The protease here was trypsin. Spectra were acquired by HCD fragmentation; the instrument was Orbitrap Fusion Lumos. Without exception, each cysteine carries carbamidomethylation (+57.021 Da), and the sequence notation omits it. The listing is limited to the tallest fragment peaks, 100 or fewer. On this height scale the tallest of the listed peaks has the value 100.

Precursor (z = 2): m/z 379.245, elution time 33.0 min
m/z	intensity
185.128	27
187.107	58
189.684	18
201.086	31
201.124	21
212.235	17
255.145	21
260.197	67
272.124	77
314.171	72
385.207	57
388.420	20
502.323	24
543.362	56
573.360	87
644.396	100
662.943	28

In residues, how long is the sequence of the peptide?
The peptide is 7 residues long.

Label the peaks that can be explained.
260.197 y2; 502.323 y4; 573.360 y5; 644.396 y6; 185.128 b2; 385.207 b4; 201.086 int. AE; 272.124 int. AAE; 314.171 int. AEL

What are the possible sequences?
IAAELLK
ID confidence: very likely
Other possibilities: LAAELLK [long shot]
Mass alone cannot separate the I and L versions.

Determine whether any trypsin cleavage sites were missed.
No, none.